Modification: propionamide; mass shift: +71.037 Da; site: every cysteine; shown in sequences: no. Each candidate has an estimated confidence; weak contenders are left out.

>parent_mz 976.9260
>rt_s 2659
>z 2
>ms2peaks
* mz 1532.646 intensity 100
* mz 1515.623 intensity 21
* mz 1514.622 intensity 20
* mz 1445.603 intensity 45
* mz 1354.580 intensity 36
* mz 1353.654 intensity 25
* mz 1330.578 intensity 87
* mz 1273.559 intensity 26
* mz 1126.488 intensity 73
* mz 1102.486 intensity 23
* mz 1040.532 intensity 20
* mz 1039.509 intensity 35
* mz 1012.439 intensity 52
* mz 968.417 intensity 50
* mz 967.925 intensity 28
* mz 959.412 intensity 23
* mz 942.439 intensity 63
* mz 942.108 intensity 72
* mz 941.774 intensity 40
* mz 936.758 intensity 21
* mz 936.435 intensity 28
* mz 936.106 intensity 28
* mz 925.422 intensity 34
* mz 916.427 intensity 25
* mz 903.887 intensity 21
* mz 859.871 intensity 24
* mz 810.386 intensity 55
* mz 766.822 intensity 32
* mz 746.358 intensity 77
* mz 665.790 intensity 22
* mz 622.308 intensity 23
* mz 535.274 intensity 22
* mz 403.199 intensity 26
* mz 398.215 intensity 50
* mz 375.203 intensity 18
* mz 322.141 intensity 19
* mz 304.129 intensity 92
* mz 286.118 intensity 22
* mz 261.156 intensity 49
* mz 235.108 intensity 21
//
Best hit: FSSVSDGFNSDSTSHHGGK (very strong)
PTMs: none
Elemental formula: C81H117N25O32
Monoisotopic mass: 1951.8296 Da
Mass error: +4.0 ppm
Matched intensity: 63%
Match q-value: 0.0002
Protein: Mediator of RNA polymerase II transcription subunit 13 (MED13, Q9UHV7)
Taxon: Homo sapiens
Observed mass: 1951.837 Da
Order taken from the database: F1-S2, S12-T13, G17-K19
Assigned peaks:
1532.646,y15
304.129,b3-H2O
1330.578,y13
1126.488,y11
810.386,y8
1012.439,y10
398.215,y4
968.417,precursor-NH3^2
261.156,y3
1445.603,y14
925.422,y9
766.822,y15^2
967.925,precursor-H2O^2
403.199,b4-H2O
1273.559,y12
859.871,y17^2
622.308,y6
665.790,y13^2
535.274,y5
1515.623,y15-NH3
235.108,b2
1514.622,y15-H2O
322.141,b3

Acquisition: organism=Homo sapiens. Sample conditions: material: anti-Flag immunoprecipitate from whole-cell lysate; extract: Flag affinity pull-down, SDS-PAGE gel bands. Digested with trypsin. Data were collected with HCD fragmentation on Q Exactive HF.